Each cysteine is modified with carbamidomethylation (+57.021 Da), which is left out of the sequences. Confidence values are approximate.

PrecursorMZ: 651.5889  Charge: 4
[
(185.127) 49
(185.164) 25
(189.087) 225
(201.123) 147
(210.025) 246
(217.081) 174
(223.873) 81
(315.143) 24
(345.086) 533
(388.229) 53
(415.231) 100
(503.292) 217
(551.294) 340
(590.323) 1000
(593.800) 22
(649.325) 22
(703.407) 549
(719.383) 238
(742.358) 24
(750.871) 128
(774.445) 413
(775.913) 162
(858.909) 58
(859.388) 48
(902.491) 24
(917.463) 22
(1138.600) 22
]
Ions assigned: 503.29 = y4+ | 590.32 = y5+ | 703.41 = y6+ | 774.45 = y7+ | 217.08 = b2+ | 858.91 = b16++ | 189.09 = a2+ | 185.13 = int. AL | 201.12 = int. LS | 315.14 = int. WQ
ID: SEWQGALGIHTHDNLGLALSNTLR
Chance of being right: 0.90
Modified residues: none | Chemical formula: C113H179N35O36 | Calculated mass: 2602.3252 Da | Backbone bonds with an ion: 6 of 23 | Protein's organism: Pseudomonas putida | Neutral mass: 2602.326 Da | Order not shown by the fragments: S1-E2, W3-G16, N21-R24

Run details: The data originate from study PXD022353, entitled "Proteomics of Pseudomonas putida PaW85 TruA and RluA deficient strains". The specimen is from Pseudomonas putida KT2440. The sample: strain: PaW85 (KT2440 isogenic); material: whole cells; genotype: rluA deletion; medium: M9 glucose + casamino acids; time: mid-log phase. Protease for the digest: trypsin. The instrument used was LTQ Orbitrap XL.